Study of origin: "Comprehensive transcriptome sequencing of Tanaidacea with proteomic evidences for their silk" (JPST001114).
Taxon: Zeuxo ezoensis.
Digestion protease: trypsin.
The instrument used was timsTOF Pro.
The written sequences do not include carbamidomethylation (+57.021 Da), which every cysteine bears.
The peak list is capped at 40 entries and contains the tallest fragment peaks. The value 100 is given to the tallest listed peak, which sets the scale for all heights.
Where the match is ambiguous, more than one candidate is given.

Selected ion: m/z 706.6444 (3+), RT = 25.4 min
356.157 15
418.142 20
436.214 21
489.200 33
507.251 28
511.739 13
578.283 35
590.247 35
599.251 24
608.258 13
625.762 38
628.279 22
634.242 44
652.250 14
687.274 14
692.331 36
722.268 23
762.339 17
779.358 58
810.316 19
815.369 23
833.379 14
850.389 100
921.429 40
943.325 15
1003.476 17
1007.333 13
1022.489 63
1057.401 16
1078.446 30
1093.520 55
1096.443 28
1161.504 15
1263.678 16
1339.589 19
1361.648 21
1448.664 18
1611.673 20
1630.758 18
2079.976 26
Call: SNSEAYSASQATAASNAASSSR, 0.99
Formula: C82H132N28O38 | Calculated monoisotopic mass: 2116.9257 Da | Precursor error: -6.8 ppm | Bonds covered: 12 of 21 | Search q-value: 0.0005
Peak assignments:
356.157 15 n/a
418.142 20 n/a
436.214 21 y4
489.200 33 b5
507.251 28 y5
511.739 13 y11++
578.283 35 y6
590.247 35 n/a
599.251 24 n/a
608.258 13 n/a
625.762 38 n/a
628.279 22 n/a
634.242 44 b6-H2O
652.250 14 b6
687.274 14 n/a
692.331 36 y7
722.268 23 b7-NH3
762.339 17 y8-NH3
779.358 58 y8
810.316 19 b8
815.369 23 y17++
833.379 14 y9-NH3
850.389 100 y9
921.429 40 y10
943.325 15 n/a
1003.476 17 n/a
1007.333 13 n/a
1022.489 63 y11
1057.401 16 n/a
1078.446 30 b11-H2O
1093.520 55 y12
1096.443 28 b11
1161.504 15 n/a
1263.678 16 n/a
1339.589 19 b14
1361.648 21 y15-H2O
1448.664 18 y16-H2O
1611.673 20 b17
1630.758 18 n/a
2079.976 26 n/a